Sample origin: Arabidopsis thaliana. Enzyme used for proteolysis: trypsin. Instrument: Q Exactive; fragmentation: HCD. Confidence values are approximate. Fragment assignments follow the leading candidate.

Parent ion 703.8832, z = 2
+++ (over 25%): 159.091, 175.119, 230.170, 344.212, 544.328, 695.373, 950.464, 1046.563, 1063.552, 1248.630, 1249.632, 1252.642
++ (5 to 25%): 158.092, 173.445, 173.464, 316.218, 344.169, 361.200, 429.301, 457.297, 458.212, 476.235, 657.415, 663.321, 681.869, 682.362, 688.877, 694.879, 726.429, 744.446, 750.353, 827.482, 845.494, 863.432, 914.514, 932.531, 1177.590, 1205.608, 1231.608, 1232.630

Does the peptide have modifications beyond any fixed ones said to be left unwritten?
Yes, it bears a TMT 6/10/11-plex tag on the N-terminus.

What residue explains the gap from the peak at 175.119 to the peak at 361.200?
Gap of 186.081 observed, consistent with residue mass 186.079 for tryptophan (W).

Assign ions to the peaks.
230.170: whole tag
344.212: b_1
950.464: y_8
544.328: b_3
695.373: parent-17(2+)
175.119: y_1
1063.552: y_9
1046.563: b_8
159.091: Imm-W
457.297: b_2
750.353: y_6
657.415: b_4
744.446: b_5
694.879: parent-18(2+)
863.432: y_7
429.301: a_2
344.169: y_2-17
932.531: b_7
316.218: a_1
845.494: b_6
158.092: y_1-17
914.514: b_7-18
458.212: y_3-17
361.200: y_2
663.321: y_5
726.429: b_5-18
827.482: b_6-18

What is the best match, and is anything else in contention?
[TMT6plex]-NLSISTSNWR
Match probability: 99%